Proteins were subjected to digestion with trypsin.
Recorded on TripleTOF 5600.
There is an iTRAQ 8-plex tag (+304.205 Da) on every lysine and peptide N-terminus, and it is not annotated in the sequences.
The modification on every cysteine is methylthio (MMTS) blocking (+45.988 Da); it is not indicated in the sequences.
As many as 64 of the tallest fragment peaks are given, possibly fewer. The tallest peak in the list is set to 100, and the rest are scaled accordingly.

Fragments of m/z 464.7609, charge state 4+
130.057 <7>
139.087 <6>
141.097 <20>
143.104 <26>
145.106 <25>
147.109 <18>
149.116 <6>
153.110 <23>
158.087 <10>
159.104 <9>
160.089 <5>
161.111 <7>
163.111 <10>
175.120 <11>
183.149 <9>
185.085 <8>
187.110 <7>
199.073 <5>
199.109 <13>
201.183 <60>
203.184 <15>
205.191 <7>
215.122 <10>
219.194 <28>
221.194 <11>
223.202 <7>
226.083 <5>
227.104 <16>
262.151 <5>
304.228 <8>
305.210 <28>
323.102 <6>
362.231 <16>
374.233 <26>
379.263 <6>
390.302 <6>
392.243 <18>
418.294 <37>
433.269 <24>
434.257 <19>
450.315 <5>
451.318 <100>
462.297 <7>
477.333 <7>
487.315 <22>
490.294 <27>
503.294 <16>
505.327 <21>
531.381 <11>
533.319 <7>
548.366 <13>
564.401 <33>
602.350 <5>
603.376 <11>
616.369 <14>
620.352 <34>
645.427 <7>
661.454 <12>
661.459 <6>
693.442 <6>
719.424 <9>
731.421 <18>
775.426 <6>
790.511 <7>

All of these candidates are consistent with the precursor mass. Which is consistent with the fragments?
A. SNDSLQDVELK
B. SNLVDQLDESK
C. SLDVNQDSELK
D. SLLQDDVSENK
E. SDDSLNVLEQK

Select C (SLDVNQDSELK).

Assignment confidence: 99%
Labelled peaks:
cleaved tag	305.210
b1	392.243
y1	451.318
a2	477.333
b2-H2O	487.315
b2	505.327
y2	564.401
b3	620.352
y3	693.442
b4	719.424